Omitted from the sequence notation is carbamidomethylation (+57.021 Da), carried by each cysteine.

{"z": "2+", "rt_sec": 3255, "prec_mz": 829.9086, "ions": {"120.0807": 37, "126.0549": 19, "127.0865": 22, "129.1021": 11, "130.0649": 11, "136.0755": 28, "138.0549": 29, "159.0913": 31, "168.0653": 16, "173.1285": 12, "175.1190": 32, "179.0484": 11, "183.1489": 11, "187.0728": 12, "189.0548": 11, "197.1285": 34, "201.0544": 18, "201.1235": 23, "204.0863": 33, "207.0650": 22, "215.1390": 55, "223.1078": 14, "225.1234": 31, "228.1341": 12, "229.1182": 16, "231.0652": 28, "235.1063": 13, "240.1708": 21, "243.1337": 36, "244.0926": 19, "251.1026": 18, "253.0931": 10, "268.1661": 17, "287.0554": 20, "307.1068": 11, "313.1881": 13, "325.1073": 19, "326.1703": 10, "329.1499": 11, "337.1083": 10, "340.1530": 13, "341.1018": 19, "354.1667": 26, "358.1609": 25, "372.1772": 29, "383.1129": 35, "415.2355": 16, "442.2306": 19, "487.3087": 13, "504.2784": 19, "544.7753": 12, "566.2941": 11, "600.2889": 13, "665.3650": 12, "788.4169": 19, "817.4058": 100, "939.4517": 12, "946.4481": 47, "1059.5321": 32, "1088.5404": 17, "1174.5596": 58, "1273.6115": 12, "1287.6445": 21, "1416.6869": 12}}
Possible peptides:
  EIEIDIEPTDTIDR	99%
Theoretical neutral mass: 1657.8047 Da; Matched intensity: 39%; Bond coverage: 8 of 13; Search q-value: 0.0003
Fragment annotation: 175.1190 is y1; 504.2784 is y4; 817.4058 is y7; 946.4481 is y8; 1059.5321 is y9; 1174.5596 is y10; 1287.6445 is y11; 1416.6869 is y12; 243.1337 is b2; 372.1772 is b3; 600.2889 is b5; 225.1234 is b2-H2O; 354.1667 is b3-H2O; 215.1390 is a2; 340.1530 is int(EID-H2O); 358.1609 is int(EID)

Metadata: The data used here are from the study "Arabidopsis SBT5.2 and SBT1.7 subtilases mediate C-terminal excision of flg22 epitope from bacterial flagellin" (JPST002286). The study sought Arabidopsis apoplastic proteases that cleave bacterial flagellin at the C-terminus of the flg22 epitope. Proteins secreted into submerged culture medium were separated by native two-dimensional electrophoresis, active gel pieces were found with a fluorescence-quenching substrate and identified by in-gel digestion proteomics. Flagellin digests made with medium from wild-type and subtilase mutant plants were compared, and the leaf apoplast proteome was compared with the submerged culture medium proteome. Conditions of this sample: organism: Arabidopsis thaliana; strain: Columbia; material: leaf apoplastic fluid; genotype: wild type; extract: Lys-C/trypsin digest. Peptides were produced with trypsin as the protease. Run on Q Exactive, fragmented with HCD.